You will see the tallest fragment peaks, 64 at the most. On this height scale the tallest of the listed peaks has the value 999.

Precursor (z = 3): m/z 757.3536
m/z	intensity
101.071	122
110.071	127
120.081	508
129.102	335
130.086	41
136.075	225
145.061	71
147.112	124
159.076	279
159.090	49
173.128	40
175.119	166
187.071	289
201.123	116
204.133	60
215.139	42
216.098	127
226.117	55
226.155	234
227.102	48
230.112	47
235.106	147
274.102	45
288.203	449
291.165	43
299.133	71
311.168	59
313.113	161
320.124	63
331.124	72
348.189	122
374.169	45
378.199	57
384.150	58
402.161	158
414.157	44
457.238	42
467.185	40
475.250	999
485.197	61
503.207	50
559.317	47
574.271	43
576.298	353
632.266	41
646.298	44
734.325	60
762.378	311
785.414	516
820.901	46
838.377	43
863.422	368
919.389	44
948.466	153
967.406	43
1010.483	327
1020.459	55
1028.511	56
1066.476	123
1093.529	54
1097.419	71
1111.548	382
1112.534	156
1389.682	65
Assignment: GDFFYHSENPKYPEVGDLR (almost certain, 99%)
Formula: C104H144N26O32 | Precursor mass error: -2.2 ppm | Explained intensity: 30% | Bond coverage: 9 of 18 | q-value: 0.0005 | Residues whose order the peaks leave open: G1-F3, H6-N9, P10-K11, P13-E14, V15-D17
Fragment assignments:
  175.119 y1
  288.203 y2
  559.317 y5
  785.414 y7
  948.466 y8
  820.901 y14²⁺
  320.124 b3
  467.185 b4
  1097.419 b9
  734.325 b12-H2O²⁺
  145.061 a2
  313.113 SEN-H2O internal
  331.124 SEN internal
  110.071 imm H
  120.081 imm F
  136.075 imm Y

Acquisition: Organism of origin: Homo sapiens. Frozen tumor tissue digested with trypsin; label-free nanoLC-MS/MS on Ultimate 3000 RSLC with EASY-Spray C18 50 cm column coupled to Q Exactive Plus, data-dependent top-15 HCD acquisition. The sample: material: tumor tissue; clinical group: adamantinomatous craniopharyngioma. Protein cleavage by trypsin. Spectra were recorded on Q Exactive Plus using HCD fragmentation.